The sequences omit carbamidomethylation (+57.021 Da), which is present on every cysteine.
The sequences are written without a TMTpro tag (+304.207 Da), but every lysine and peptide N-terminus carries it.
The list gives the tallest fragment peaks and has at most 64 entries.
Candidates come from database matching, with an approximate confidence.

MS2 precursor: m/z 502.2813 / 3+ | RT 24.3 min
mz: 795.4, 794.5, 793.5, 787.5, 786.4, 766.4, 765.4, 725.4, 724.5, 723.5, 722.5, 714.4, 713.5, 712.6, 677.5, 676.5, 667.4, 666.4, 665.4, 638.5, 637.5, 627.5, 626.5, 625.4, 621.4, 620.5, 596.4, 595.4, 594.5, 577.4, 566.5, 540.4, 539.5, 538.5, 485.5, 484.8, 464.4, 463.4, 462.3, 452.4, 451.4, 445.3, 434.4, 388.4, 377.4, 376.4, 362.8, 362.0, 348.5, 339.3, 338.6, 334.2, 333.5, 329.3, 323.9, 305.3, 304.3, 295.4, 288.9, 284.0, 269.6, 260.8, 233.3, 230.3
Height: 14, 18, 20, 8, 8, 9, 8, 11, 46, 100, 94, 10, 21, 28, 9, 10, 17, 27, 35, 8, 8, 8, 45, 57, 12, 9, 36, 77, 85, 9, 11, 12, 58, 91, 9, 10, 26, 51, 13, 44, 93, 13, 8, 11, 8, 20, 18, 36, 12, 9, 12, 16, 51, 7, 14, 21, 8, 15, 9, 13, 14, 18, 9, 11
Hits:
* ASMAGASSSK	99%
Modified residues: only the fixed ones
Molecular formula: C50[13C]14H111N13[15N]4O21S
Precursor error: +0.6 ppm
Share of listed intensity explained: 39%
Backbone bonds with an ion: 9 of 9
Protein match: Treacle protein (TCOF1, Q13428)
Position in protein: 1035-1044
Organism: Homo sapiens
Observed mass: 1503.822 Da
Order not fixed by the main ion series: none
What each peak is: y1 +K (451.4); y2 +S (538.5); y3 +S (625.4); y4 +S (712.6); b1 +A (376.4); b2 +S (463.4); b3 +M (594.5); b4 +A (665.4); b5 +G (722.5); b5 2+ (362.0); b6 +A (793.5); b2-H2O (445.3)

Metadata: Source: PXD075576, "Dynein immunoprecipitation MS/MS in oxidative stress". Derived from Homo sapiens. Cleavage enzyme: trypsin. Instrument = Orbitrap Eclipse; fragmentation = HCD. Fragment masses are of low resolution, good to about 0.5 m/z.